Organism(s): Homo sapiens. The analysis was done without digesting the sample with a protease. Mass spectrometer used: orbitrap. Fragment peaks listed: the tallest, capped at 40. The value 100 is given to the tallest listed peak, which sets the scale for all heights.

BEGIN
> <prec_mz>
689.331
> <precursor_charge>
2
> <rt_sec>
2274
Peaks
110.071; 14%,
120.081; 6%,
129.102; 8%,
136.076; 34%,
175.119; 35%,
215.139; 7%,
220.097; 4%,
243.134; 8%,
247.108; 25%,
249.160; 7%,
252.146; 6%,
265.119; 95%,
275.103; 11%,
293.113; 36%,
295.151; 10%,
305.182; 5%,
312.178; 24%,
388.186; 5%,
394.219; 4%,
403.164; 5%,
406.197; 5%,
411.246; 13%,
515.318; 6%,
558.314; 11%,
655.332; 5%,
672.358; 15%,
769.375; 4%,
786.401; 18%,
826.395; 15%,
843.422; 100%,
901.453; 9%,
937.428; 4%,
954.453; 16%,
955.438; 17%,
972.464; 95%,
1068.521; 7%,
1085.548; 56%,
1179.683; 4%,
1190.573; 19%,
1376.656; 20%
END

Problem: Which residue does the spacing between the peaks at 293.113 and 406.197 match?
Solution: Measured gap 113.084 versus residue mass 113.084: a match to leucine or isoleucine (L/I).

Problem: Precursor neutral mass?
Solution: The neutral mass is 1376.647 Da, from (m/z − 1.00728) × 2.

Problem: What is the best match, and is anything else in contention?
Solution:
  EYLEGNNFVHR 99%

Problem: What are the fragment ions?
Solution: 110.071 = imm. H, 120.081 = imm. F, 136.076 = imm. Y, 175.119 = y1, 215.139 = internal LE-CO, 243.134 = internal LE, 265.119 = a2, 275.103 = b2-H2O, 293.113 = b2, 295.151 = y2-NH3, 312.178 = y2, 388.186 = b3-H2O, 394.219 = y3-NH3, 406.197 = b3, 411.246 = y3, 558.314 = y4, 655.332 = y5-NH3, 672.358 = y5, 769.375 = y6-NH3, 786.401 = y6, 826.395 = y7-NH3, 843.422 = y7, 954.453 = y8-H2O, 955.438 = y8-NH3, 972.464 = y8, 1068.521 = y9-NH3, 1085.548 = y9

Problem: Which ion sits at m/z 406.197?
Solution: That peak, m/z 406.197, is b3: the first 3 residues (EYL), charge 1+.